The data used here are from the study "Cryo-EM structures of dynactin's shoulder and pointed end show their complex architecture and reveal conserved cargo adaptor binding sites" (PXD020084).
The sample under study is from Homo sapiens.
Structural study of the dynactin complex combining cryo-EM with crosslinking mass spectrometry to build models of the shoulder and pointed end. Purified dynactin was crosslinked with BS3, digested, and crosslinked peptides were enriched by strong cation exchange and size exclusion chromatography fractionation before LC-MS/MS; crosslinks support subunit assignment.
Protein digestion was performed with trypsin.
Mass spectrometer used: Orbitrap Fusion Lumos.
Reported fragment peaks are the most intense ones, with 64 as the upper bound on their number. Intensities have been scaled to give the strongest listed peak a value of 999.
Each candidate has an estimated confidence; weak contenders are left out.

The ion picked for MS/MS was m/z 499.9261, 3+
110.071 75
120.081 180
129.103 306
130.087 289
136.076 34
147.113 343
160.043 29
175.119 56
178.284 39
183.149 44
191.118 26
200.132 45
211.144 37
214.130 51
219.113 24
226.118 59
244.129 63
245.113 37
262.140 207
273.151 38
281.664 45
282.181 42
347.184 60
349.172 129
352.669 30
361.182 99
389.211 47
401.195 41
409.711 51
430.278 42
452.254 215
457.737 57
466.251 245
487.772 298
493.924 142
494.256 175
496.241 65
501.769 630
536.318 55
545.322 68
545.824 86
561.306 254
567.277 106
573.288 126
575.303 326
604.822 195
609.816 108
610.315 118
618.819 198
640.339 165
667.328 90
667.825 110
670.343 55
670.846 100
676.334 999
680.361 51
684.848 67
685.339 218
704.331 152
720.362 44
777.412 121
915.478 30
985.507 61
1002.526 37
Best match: RRNYMPLAFSDK
ID confidence: high
Chemical formula: C66H104N20O18S
Mass error: +0.4 ppm
Explained intensity: 72%
Organism: Homo sapiens
Observed mass: 1496.756 Da
Residues whose order the peaks leave open: R1-N3, Y4-M5
Peak annotations: 147.11 is y1 | 262.14 is y2 | 349.17 is y3 | 496.24 is y4 | 567.28 is y5 | 680.36 is y6 | 777.41 is y7 | 389.21 is y7(2+) | 214.13 is b3(2+) | 361.18 is b5(2+) | 409.71 is b6(2+) | 466.25 is b7(2+) | 1002.53 is b8 | 501.77 is b8(2+) | 575.30 is b9(2+) | 618.82 is b10(2+) | 676.33 is b11(2+) | 129.10 is y1-18 | 130.09 is y1-17 | 244.13 is y2-18 | 245.11 is y2-17 | 573.29 is b4-17 | 704.33 is b5-17 | 352.67 is b5-17(2+) | 401.20 is b6-17(2+) | 457.74 is b7-17(2+) | 985.51 is b8-17 | 609.82 is b10-18(2+) | 667.33 is b11-18(2+) | 667.83 is b11-17(2+) | 493.92 is parent-18(3+) | 494.26 is parent-17(3+) | 183.15 is PL-28 internal | 191.12 is AF-28 internal | 211.14 is PL internal | 219.11 is AF internal | 282.18 is PLA internal | 120.08 is Imm-F | 136.08 is Imm-Y | 610.32 is b10-18(2+)+i